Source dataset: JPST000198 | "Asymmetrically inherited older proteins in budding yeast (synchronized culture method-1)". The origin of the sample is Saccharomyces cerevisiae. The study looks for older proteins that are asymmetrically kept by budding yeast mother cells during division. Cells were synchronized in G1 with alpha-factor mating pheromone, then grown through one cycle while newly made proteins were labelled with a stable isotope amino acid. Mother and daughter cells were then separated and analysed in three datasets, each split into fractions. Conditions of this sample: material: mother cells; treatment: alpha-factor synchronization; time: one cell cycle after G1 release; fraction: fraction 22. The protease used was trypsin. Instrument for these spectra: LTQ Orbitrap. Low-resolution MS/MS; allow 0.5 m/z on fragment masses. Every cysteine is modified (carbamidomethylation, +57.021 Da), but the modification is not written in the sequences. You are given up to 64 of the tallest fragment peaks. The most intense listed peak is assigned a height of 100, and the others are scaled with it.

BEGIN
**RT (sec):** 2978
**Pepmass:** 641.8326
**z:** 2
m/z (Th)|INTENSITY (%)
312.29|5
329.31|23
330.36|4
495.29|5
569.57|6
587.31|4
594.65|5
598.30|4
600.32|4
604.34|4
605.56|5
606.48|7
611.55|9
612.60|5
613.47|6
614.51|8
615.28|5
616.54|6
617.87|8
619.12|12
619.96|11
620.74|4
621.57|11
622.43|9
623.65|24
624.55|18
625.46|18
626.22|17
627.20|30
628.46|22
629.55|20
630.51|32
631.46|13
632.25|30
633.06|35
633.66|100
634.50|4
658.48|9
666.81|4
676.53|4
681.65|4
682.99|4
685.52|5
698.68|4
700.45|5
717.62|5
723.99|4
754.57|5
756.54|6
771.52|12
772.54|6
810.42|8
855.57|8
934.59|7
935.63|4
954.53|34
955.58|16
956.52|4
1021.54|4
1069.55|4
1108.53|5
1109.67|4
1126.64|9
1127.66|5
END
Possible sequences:
  RGDVVMIYSSR - 0.99
Modifications: none; Chemical formula: C54H91N17O17S; Monoisotopic mass: 1281.6500 Da; Precursor error: +0.5 ppm; Matched intensity: 30%; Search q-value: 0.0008; Species: Saccharomyces cerevisiae; Observed mass: 1281.651 Da; Order taken from the database: S10-R11
Fragment ions: 312.29 b3-NH3+ | 329.31 b3+ | 495.29 y4-NH3+ | 625.46 y5+ | 633.06 precursor-H2O++ | 658.48 b6+ | 754.57 b7-NH3+ | 756.54 y6+ | 771.52 b7+ | 772.54 b7+ isotope | 855.57 y7+ | 934.59 b8+ | 935.63 b8+ isotope | 954.53 y8+ | 955.58 y8+ isotope | 1021.54 b9+ | 1069.55 y9+ | 1126.64 y10+ | 1127.66 y10+ isotope